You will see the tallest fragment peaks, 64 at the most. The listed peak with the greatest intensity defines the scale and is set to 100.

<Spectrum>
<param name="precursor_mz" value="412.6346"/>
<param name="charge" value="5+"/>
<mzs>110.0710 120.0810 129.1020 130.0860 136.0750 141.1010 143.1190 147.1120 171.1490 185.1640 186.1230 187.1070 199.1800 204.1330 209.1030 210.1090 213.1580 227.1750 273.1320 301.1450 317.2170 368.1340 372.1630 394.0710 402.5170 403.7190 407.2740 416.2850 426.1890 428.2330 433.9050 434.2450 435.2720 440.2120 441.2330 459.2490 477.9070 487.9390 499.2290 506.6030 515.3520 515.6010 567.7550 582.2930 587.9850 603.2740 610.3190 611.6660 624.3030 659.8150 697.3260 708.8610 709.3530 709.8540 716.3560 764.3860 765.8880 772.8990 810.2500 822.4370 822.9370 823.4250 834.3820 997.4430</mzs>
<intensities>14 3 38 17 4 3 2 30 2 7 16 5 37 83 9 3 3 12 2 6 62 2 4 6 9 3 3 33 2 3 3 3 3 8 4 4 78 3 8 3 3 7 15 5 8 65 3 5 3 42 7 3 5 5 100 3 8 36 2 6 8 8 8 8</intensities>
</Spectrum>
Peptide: LLAHYHDNVRPDIVVLGK
P(correct): 99%
Modified residues: none
Elemental formula: C94H151N27O25
Calculated monoisotopic mass: 2058.1374 Da
Mass error: -0.4 ppm
Share of listed intensity explained: 71%
Backbone bonds with an ion: 11 of 17
Observed mass: 2058.137 Da
Order not fixed by the main ion series: H6-R10, P11-D12
Peaks accounted for: {"110.0710": "imm H", "129.1020": "y1-H2O+", "130.0860": "y1-NH3+", "136.0750": "imm Y", "147.1120": "y1+", "185.1640": "IV-CO internal", "186.1230": "y2-H2O+", "187.1070": "y2-NH3+", "199.1800": "a2+", "204.1330": "y2+", "209.1030": "AH internal", "210.1090": "AH internal 13C", "213.1580": "IV internal", "227.1750": "b2+", "317.2170": "y3+", "372.1630": "AHY internal", "407.2740": "a4+", "416.2850": "y4+", "435.2720": "b4+", "477.9070": "b12+++", "487.9390": "y13+++", "515.3520": "y5+", "515.6010": "b13+++", "587.9850": "y15+++", "610.3190": "b10++", "611.6660": "y16+++", "716.3560": "b12++", "764.3860": "b13-NH3++", "772.8990": "b13++", "822.4370": "b14++", "822.9370": "b14++ 13C"}

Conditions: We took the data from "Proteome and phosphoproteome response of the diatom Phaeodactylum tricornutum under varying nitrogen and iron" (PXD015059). Experimental condition: organism: Phaeodactylum tricornutum; material: cells. The enzyme used for digestion was trypsin. The spectra were recorded on LTQ Orbitrap Velos.